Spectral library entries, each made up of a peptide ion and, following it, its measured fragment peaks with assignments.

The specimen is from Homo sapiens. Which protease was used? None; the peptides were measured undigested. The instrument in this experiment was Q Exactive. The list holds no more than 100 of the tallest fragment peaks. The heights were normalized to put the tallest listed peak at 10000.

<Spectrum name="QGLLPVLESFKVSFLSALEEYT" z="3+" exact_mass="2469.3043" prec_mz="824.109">
<mz_array>102.056 110.072 119.049 120.066 120.081 129.102 133.086 136.076 157.134 169.134 183.113 184.073 186.087 197.129 201.123 207.113 215.140 241.082 243.134 247.108 254.150 259.092 265.118 271.176 282.145 283.128 293.112 299.171 310.212 367.232 372.177 376.150 384.261 394.161 394.244 395.228 412.256 439.253 505.192 523.205 530.246 591.349 608.375 691.390 694.387 704.430 721.456 773.425 791.435 801.446 809.450 812.431 815.428 819.435 821.733 832.485 834.466 850.504 856.460 862.454 865.483 868.448 889.482 900.007 900.508 908.455 919.487 938.504 944.986 977.510 987.541 989.507 997.535 1021.526 1046.809 1051.056 1056.562 1066.580 1084.605 1118.593 1134.610 1247.698 1316.722 1334.739 1339.684 1387.768 1388.739 1405.760 1500.801 1517.860 1518.836 1527.859 1580.812 1647.880 1648.913 1709.949 1727.977 1776.932 1799.009 1817.023</mz_array>
<intensity_array>1703 618 357 910 2842 2588 299 10000 326 869 290 721 950 708 456 516 379 726 1266 463 381 1531 1678 581 413 2874 341 5430 760 792 639 956 529 442 1032 840 2305 911 421 326 293 661 539 289 317 305 467 295 300 428 606 359 348 348 328 403 424 1033 297 340 459 329 468 652 1561 382 327 531 372 369 397 329 344 448 301 314 297 390 453 354 326 562 535 381 314 376 331 1025 316 398 581 569 398 566 349 679 2566 705 961 1002</intensity_array>
<assignment>"y1-H2O" "" "" "y1" "immonium F" "" "" "immonium Y" "" "PV-CO internal" "LS-H2O internal" "" "b2" "PV internal" "LS internal" "" "LE-CO internal" "EE-H2O internal" "LE internal" "" "" "EE internal" "y2-H2O" "a3" "b3-NH3" "y2" "EY internal" "b3" "LPV internal" "" "LEE internal" "" "a4" "y3-H2O" "b4-H2O" "b4-NH3" "b4" "PVLE internal" "" "y4-H2O" "" "b6-NH3" "b6" "b13-NH3++" "" "b7-NH3" "b7" "" "" "" "" "" "" "" "" "b8-H2O" "" "b8" "" "" "" "" "" "b17-H2O++" "b17-NH3++" "" "" "" "" "" "" "" "" "y18-NH3++" "" "" "" "" "b10" "" "y20-NH3++" "" "" "" "" "" "" "" "" "" "" "b14-H2O" "" "" "" "" "b16-H2O" "" "b17-H2O" "b17"</assignment>
</Spectrum>
Est. probability: 99%